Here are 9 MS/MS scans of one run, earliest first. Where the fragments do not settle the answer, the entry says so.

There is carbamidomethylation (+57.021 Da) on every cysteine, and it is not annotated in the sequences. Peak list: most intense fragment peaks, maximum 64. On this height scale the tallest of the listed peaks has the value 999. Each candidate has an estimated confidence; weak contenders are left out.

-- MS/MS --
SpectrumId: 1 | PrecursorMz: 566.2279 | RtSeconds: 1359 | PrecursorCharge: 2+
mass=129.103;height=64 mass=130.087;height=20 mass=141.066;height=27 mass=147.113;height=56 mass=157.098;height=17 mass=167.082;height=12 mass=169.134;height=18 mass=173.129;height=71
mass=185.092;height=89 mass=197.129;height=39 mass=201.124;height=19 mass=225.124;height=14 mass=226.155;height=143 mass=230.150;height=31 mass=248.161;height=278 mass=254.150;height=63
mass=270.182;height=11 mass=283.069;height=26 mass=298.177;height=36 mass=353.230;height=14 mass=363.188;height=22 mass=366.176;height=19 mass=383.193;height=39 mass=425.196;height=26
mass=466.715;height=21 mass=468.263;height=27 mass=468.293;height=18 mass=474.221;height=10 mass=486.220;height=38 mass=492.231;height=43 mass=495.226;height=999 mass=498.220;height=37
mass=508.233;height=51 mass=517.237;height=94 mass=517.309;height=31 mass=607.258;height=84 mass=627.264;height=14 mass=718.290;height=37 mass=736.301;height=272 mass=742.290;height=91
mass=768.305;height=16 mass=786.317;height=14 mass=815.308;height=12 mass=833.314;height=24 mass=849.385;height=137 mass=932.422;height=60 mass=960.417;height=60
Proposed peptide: TT[+79.9663]IEDEDTK, fairly confident, 90% or T[+79.9663]TIEDEDTK, doubtful, 5%
PTMs: phosphorylation on T2; Monoisotopic mass: 1130.4380 Da; Bond coverage: 7 of 8
Interpreted peaks (top candidate): 129.103 y1-H2O, 130.087 y1-NH3, 147.113 y1, 185.092 b2-H3PO4, 230.150 y2-H2O, 248.161 y2, 283.069 b2, 298.177 b3-H3PO4, 363.188 y3, 425.196 y7^2+, 466.715 y8-H3PO4^2+, 474.221 y4-H2O, 492.231 y4, 517.237 parent-H3PO4^2+, 607.258 y5, 718.290 y6-H2O, 736.301 y6, 786.317 b7-H3PO4, 849.385 y7, 932.422 y8-H3PO4

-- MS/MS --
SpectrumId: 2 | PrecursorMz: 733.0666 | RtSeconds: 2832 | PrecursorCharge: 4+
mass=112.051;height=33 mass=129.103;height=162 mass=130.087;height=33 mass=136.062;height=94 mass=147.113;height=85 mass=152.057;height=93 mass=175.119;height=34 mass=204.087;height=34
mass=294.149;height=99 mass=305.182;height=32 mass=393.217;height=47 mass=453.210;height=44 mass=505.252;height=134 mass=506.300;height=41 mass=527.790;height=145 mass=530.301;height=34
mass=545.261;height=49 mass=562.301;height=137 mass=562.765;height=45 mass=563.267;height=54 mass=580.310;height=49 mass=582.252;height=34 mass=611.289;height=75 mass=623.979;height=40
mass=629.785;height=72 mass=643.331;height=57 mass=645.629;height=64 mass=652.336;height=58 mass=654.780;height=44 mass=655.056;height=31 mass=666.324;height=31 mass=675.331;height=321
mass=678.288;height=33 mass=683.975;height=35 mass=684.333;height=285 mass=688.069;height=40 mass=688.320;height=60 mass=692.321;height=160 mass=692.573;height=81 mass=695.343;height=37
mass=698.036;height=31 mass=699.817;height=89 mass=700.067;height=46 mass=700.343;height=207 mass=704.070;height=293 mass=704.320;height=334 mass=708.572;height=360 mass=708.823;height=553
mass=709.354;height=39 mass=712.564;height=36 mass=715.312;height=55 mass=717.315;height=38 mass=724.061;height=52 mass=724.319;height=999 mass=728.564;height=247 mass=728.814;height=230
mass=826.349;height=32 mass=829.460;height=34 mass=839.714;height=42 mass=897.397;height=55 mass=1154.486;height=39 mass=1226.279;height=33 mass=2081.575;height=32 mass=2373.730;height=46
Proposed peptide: ESVHESIDT[+79.9663]M[+15.9949]SPMHKN[+0.9840]GDKEFQTGK, fairly confident, 90%
PTMs: phosphorylation on T9, oxidation on M10 and deamidation on N16; Monoisotopic mass: 2928.2307 Da; Bond coverage: 10 of 24
Interpreted peaks: 129.103 y1-H2O, 130.087 y1-NH3, 147.113 y1, 305.182 y3, 453.210 b4, 505.252 y9^2+, 562.301 y5-H2O, 562.765 y10^2+, 563.267 y10^2+ M+1, 580.310 y5, 582.252 b5, 678.288 y17^3+, 692.321 y6-NH3, 695.343 y12^2+, 708.572 parent-H3PO4^4+, 708.823 parent-H3PO4^4+ M+1, 709.354 y6, 728.564 parent-H2O^4+, 728.814 parent-NH3^4+, 826.349 y21^3+, 897.397 b8

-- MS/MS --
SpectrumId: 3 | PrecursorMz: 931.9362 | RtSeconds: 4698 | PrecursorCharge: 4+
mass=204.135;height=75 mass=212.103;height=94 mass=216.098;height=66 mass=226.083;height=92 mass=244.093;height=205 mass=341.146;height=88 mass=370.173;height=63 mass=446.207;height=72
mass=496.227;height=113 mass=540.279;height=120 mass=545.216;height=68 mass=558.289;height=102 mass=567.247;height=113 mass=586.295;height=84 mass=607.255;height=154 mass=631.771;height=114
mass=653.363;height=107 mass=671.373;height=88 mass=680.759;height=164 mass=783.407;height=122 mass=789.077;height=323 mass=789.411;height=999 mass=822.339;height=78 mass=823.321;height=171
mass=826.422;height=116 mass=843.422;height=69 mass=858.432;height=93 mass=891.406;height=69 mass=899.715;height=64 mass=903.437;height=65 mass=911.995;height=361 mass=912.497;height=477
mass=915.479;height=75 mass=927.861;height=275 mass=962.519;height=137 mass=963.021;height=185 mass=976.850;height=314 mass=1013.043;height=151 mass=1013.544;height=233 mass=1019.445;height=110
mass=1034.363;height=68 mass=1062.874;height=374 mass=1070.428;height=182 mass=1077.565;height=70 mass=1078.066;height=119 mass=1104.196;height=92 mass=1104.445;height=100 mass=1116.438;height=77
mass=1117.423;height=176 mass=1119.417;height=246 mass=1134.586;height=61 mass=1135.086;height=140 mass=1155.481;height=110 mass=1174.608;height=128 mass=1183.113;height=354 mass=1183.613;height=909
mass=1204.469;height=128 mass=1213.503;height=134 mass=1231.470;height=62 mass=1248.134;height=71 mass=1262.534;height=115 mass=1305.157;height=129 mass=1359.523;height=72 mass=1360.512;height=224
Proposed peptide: VT[+79.9663]N[+0.9840]HEDGSPVNEPNETTPLTEPEKLPLKEEDGK, leaning, 70% or VT[+79.9663]NHEDGSPVN[+0.9840]EPNETTPLTEPEKLPLKEEDGK, doubtful, 15%
Interpreted peaks (top candidate): 204.135 y2, 341.146 internal NEP, 567.247 b11-H3PO4^2+, 631.771 b12-H3PO4^2+, 680.759 b12^2+, 789.077 y21^3+, 823.321 b8-H3PO4, 911.995 y16^2+, 912.497 y16^2+ M+1, 915.479 y8, 962.519 y17^2+, 963.021 y17^2+ M+1, 1013.043 y18^2+, 1013.544 y18^2+ M+1, 1019.445 b10-H3PO4, 1077.565 y19^2+, 1078.066 y19^2+ M+1, 1117.423 b10, 1134.586 y20^2+, 1135.086 y20^2+ M+1, 1174.608 y21-NH3^2+, 1183.113 y21^2+, 1183.613 y21^2+ M+1, 1231.470 b11, 1262.534 b12-H3PO4, 1360.512 b12

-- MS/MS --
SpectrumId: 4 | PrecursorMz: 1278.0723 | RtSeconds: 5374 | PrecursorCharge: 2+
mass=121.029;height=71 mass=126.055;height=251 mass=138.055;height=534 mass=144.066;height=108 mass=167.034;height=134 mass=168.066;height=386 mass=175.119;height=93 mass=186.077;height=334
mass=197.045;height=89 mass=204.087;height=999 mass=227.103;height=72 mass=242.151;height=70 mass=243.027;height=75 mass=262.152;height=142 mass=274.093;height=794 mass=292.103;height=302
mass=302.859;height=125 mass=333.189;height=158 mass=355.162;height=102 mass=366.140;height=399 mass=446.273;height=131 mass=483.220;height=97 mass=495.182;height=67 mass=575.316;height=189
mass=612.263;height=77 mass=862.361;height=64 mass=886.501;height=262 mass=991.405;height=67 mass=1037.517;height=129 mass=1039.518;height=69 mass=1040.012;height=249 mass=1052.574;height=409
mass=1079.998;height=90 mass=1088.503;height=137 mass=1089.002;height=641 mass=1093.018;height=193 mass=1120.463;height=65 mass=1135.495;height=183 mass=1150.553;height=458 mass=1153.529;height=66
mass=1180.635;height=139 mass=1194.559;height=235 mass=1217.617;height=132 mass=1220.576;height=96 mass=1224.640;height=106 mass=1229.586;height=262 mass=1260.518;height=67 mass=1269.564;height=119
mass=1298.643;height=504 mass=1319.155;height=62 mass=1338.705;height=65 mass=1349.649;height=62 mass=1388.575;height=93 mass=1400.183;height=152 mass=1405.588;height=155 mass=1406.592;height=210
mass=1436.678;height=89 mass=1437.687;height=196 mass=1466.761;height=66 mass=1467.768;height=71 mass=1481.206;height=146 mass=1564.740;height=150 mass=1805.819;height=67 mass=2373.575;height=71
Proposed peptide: YSEPEQQEGASAGAPS[+79.9663]PTLELASR, confident, 98%
PTMs: phosphorylation on S16; Monoisotopic mass: 2554.1225 Da; Bond coverage: 12 of 23; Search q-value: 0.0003
Interpreted peaks: 175.119 y1, 262.152 y2, 333.189 y3, 355.162 internal PEQ, 446.273 y4, 483.220 internal PEQQ, 575.316 y5, 612.263 internal PEQQE, 862.361 b7, 886.501 y8, 991.405 b8, 1039.518 y21-H3PO4^2+, 1052.574 y10-H3PO4, 1079.998 y21-NH3^2+, 1088.503 y21^2+, 1150.553 y10, 1180.635 y12-H3PO4, 1269.564 parent-NH3^2+, 1338.705 y14-H3PO4, 1349.649 y13, 1388.575 b14-NH3, 1405.588 b14, 1406.592 b14 M+1, 1436.678 y14, 1466.761 y16-H3PO4, 1467.768 y16-H3PO4 M+1, 1564.740 y16

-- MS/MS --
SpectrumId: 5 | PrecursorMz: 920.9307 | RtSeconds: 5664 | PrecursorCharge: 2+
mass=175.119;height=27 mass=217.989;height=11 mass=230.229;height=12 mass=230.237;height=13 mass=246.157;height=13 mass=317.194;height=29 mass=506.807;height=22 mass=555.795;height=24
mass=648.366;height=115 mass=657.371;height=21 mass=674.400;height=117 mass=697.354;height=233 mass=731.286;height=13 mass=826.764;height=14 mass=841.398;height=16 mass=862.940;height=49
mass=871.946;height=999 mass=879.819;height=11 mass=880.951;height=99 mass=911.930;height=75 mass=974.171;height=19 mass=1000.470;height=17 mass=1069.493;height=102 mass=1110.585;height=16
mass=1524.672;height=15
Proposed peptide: SASSDPADRLS[+79.9663]PFLAAR, fairly confident, 90%
PTMs: phosphorylation on S11; Monoisotopic mass: 1839.8516 Da; Bond coverage: 7 of 16; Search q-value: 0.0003
Interpreted peaks: 175.119 y1, 246.157 y2, 317.194 y3, 506.807 y9-H3PO4^2+, 555.795 y9^2+, 648.366 y12-H3PO4^2+, 657.371 y6-NH3, 674.400 y6, 697.354 y12^2+, 731.286 b8, 841.398 y7, 871.946 parent-H3PO4^2+, 911.930 parent-H2O^2+, 1000.470 b10, 1069.493 b11-H3PO4, 1110.585 y9, 1524.672 b14

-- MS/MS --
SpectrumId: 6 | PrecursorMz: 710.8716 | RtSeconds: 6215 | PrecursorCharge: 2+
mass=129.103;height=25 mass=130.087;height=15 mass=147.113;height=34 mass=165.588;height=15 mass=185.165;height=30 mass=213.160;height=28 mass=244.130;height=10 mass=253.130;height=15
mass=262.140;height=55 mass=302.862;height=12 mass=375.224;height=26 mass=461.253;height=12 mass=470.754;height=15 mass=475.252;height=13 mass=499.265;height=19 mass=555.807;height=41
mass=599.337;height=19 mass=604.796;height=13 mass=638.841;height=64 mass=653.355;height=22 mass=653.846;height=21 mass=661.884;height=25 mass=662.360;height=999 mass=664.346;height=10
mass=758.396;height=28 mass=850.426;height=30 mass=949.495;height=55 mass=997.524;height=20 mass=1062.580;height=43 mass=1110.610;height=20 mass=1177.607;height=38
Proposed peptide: LVIGS[+79.9663]LPAHLSPH, fairly confident, 85%
PTMs: phosphorylation on S5; Monoisotopic mass: 1419.7276 Da; Bond coverage: 3 of 12; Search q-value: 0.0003
Interpreted peaks: 185.165 a2, 213.160 b2, 253.130 y2, 470.754 y9-H3PO4^2+, 499.265 y10-H3PO4^2+, 555.807 y11-H3PO4^2+, 604.796 y11^2+, 661.884 parent-H3PO4^2+, 758.396 y7, 997.524 y10-H3PO4, 1110.610 y11-H3PO4

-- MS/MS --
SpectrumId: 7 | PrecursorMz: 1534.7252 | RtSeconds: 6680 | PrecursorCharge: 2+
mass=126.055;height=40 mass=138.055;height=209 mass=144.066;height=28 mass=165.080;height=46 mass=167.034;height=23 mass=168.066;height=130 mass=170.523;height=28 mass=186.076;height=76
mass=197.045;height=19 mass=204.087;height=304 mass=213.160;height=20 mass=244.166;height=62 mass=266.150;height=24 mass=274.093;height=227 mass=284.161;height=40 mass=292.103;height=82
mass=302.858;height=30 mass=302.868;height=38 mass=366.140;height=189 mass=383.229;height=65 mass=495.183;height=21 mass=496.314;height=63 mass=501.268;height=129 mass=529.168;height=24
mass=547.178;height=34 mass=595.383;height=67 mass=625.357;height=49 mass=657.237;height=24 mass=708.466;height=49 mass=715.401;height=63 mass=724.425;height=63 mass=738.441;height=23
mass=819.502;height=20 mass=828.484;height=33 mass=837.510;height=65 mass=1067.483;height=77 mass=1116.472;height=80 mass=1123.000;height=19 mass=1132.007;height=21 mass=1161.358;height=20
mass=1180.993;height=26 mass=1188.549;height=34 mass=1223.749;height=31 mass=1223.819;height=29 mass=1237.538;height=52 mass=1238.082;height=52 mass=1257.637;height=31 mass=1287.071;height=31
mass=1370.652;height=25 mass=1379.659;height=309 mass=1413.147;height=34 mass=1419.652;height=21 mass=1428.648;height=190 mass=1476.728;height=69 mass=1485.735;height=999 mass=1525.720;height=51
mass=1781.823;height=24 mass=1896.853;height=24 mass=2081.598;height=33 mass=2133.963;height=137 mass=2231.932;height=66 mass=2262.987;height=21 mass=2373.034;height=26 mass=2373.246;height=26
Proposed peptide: VIPSVVIEPAS[+79.9663]N[+0.9840]HEEEGENEITIGAEPK, fairly confident, 90%
PTMs: phosphorylation on S11 and deamidation on N12; Monoisotopic mass: 3067.4275 Da; Bond coverage: 12 of 27
Interpreted peaks: 213.160 b2, 244.166 y2, 266.150 internal PSV-H2O, 284.161 internal PSV, 383.229 internal PSVV, 496.314 b5, 501.268 y5, 595.383 b6, 625.357 internal PSVVIE, 708.466 b7, 715.401 y7, 819.502 b8-H2O, 828.484 y8, 837.510 b8, 1067.483 y20-H3PO4^2+, 1116.472 y20^2+, 1132.007 y21-H3PO4^2+, 1180.993 y21^2+, 1188.549 y22-H3PO4^2+, 1237.538 y22^2+, 1238.082 y23-H3PO4^2+, 1257.637 y12, 1287.071 y23^2+, 1379.659 y26-H3PO4^2+, 1413.147 b26^2+, 1419.652 y26-H2O^2+, 1428.648 y26^2+, 1485.735 parent-H3PO4^2+, 1525.720 parent-H2O^2+, 1781.823 y16, 1896.853 y17, 2133.963 y20-H3PO4, 2231.932 y20, 2262.987 y21-H3PO4

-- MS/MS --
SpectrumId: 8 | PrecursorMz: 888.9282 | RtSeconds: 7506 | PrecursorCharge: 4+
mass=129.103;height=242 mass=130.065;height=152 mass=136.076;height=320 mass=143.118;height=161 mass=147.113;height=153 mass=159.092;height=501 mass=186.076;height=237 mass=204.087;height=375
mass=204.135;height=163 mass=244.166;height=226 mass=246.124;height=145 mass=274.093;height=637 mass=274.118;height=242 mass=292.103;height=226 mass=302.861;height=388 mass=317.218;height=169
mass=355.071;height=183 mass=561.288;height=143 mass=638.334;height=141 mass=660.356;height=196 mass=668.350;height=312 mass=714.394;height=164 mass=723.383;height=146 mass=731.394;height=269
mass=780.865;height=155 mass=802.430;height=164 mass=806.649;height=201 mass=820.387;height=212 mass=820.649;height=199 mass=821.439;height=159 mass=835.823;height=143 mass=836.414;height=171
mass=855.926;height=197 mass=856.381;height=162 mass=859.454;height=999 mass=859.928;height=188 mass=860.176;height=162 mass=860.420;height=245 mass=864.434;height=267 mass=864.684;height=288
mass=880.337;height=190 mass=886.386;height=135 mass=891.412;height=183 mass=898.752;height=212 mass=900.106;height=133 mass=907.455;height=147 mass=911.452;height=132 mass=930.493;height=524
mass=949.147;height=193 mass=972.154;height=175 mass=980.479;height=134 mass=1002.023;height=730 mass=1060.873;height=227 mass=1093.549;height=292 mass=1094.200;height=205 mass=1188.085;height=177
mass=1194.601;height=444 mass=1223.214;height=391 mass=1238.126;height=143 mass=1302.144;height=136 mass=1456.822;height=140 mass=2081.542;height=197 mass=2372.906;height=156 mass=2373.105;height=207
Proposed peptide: WSGPLS[+79.9663]LQEVDEQPQHPLHVTYAGAAVDELGK at M+1, fairly confident, 90% or WS[+79.9663]GPLSLQEVDEQPQHPLHVTYAGAAVDELGK at M+1, doubtful, 10%
PTMs: phosphorylation on S6; Monoisotopic mass: 3550.6770 Da; Bond coverage: 15 of 31; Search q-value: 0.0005
Interpreted peaks (top candidate): 129.103 y1-H2O, 136.076 imm. Y, 147.113 y1, 159.092 imm. W, 204.135 y2, 246.124 a2, 274.118 b2, 317.218 y3, 561.288 y5, 638.334 y13-H2O^2+, 660.356 y6, 668.350 y19^3+, 723.383 b7-H3PO4, 731.394 y7, 802.430 y8, 820.387 b21^3+, 859.454 y9, 930.493 y10, 980.479 b9-H3PO4, 1002.023 y19^2+, 1093.549 y11, 1188.085 y22^2+, 1194.601 y12, 1302.144 y24^2+

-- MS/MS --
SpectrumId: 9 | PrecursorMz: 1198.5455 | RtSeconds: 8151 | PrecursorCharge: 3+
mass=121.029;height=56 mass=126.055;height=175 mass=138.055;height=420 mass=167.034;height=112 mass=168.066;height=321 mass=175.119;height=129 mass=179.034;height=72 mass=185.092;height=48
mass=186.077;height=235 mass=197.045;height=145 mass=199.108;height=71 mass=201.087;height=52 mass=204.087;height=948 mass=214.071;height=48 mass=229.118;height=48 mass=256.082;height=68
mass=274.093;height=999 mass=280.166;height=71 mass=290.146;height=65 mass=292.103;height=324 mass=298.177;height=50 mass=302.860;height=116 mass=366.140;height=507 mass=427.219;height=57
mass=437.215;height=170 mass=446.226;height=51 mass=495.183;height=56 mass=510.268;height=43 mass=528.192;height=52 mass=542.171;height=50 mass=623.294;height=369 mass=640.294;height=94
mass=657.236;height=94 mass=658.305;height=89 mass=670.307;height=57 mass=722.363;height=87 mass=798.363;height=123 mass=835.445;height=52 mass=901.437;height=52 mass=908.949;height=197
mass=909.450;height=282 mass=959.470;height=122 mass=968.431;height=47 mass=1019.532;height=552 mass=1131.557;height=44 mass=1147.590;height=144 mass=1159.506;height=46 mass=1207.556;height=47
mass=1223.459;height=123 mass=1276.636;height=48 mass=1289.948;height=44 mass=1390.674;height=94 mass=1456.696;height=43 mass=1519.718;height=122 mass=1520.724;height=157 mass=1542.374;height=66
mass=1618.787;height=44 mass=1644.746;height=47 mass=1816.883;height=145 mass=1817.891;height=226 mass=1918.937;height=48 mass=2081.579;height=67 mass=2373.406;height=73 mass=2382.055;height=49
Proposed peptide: AES[+79.9663]TSSISSTN[+0.9840]SLSAATTPTVENEQPSLVWFDR, leaning, 65% or AESTS[+79.9663]SISSTNSLSAATTPTVENEQPSLVWFDR at M+1, doubtful, 5% or AES[+79.9663]TSSISSTNSLSAATTPTVENEQPSLVWFDR at M+1, doubtful, 5%
Interpreted peaks (top candidate): 175.119 y1, 201.087 b2, 280.166 internal PTV-H2O, 290.146 y2, 298.177 internal PTV, 427.219 internal PTVE, 437.215 y3, 510.268 y8^2+, 623.294 y4, 658.305 b7-H3PO4, 670.307 internal PTVENE, 722.363 y5, 835.445 y6, 908.949 y15^2+, 909.450 y15^2+ M+1, 959.470 y16^2+, 1019.532 y8, 1147.590 y9, 1276.636 y10, 1390.674 y11, 1519.718 y12, 1520.724 y12 M+1, 1618.787 y13, 1816.883 y15, 1817.891 y15 M+1

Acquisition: The analysed material came from Homo sapiens. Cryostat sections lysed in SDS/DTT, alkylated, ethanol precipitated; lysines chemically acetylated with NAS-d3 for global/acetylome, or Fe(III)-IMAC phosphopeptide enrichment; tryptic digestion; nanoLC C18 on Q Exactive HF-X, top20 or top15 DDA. Conditions of this sample: material: brain tissue, entorhinal cortex; clinical group: Alzheimer's disease (Braak stage III-IV); extract: Fe(III)-IMAC phosphopeptide enrichment. Cleaved with trypsin. Peptide fragmentation: HCD.